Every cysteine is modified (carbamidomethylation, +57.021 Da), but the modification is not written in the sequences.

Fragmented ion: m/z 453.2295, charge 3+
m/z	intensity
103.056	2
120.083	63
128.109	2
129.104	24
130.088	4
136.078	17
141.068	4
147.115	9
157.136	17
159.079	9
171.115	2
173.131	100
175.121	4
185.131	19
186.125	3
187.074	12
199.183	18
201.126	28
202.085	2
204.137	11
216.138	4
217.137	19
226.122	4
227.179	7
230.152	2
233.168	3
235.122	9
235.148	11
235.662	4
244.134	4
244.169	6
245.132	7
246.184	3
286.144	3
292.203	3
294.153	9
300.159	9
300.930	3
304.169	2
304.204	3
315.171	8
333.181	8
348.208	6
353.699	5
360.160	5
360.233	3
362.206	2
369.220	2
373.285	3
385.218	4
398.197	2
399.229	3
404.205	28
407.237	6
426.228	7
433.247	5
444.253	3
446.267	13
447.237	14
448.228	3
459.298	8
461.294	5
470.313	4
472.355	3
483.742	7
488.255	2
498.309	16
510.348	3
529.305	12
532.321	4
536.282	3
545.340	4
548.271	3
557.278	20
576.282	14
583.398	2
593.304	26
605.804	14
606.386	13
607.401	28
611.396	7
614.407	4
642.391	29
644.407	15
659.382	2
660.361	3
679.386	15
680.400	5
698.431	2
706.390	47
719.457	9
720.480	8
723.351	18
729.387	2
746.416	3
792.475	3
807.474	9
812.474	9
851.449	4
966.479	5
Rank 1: FPFDKFESANR
Confidence: 99%
Close rivals: none
Formula: C63H88N16O18
Monoisotopic mass: 1356.6463 Da
Error: +15.0 ppm
Bond coverage: 8 of 10
Measured neutral mass: 1356.667 Da
Stretches of unproven order: S8-N10
Interpreted peaks: 175.121: y1, 447.237: y4, 576.282: y5, 723.351: y6, 851.449: y7, 426.228: y7^2, 966.479: y8, 483.742: y8^2, 557.278: y9^2, 605.804: y10^2, 404.205: y10^3, 245.132: b2, 548.271: y9-18^2, 217.137: a2, 360.160: int. PFD, 488.255: int. PFDK, 120.083: imm(F)
Likely interfering peptide: SILGEIM(ox)K, charge 2, m/z 453.76; its peaks: 147.115: y1, 201.126: b2, 294.153: y2, 407.237: y3, 536.282: y4, 593.304: y5, 706.390: y6

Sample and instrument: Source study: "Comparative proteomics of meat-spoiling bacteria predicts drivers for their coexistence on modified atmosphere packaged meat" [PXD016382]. Conditions of this sample: material: bacterial cells; medium: meat simulation medium; time: exponential growth phase. Cleavage enzyme: trypsin. Instrument: Q Exactive HF-X (fragmentation by HCD).